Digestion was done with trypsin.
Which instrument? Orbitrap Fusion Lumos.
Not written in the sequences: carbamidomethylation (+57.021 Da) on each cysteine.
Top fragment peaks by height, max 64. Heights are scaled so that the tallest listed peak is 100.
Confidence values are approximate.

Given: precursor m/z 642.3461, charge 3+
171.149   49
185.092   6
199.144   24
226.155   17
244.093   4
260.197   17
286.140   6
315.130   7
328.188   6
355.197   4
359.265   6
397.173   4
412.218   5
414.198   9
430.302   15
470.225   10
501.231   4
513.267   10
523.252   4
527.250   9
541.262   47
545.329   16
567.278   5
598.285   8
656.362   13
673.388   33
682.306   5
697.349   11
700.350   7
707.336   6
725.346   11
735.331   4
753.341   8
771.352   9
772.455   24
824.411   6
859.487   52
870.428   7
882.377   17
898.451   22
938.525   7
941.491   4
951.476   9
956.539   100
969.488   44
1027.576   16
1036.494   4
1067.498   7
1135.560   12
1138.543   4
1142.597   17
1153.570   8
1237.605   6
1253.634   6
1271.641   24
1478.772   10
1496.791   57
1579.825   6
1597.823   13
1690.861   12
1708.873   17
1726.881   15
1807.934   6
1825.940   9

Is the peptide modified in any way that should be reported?
No modification to report.

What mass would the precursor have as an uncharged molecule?
First m/z − 1.00728, then × 3: 1924.016 Da.

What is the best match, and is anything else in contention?
1) VVETPKEDAPSVQDAVLK [0.99]

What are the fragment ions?
171.149 is a2 | 185.092 is internal PS | 199.144 is b2 | 226.155 is internal PK | 244.093 is internal QD | 260.197 is y2 | 286.140 is internal DAV | 315.130 is internal QDA | 328.188 is b3 | 355.197 is internal PKE | 359.265 is y3 | 412.218 is internal PSVQ | 414.198 is internal VQDA | 430.302 is y4 | 470.225 is internal PKED | 541.262 is internal PKEDA | 545.329 is y5 | 598.285 is internal PSVQDA | 656.362 is y6-NH3 | 673.388 is y6 | 772.455 is y7 | 824.411 is b16-H2O++ | 859.487 is y8 | 898.451 is b8 | 938.525 is y9-H2O | 941.491 is a9 | 951.476 is b9-H2O | 956.539 is y9 | 969.488 is b9 | 1027.576 is y10 | 1135.560 is b11-H2O | 1142.597 is y11 | 1153.570 is b11 | 1253.634 is y12-H2O | 1271.641 is y12 | 1478.772 is y14-H2O | 1496.791 is y14 | 1579.825 is y15-H2O | 1708.873 is y16-H2O | 1726.881 is y16 | 1807.934 is y17-H2O | 1825.940 is y17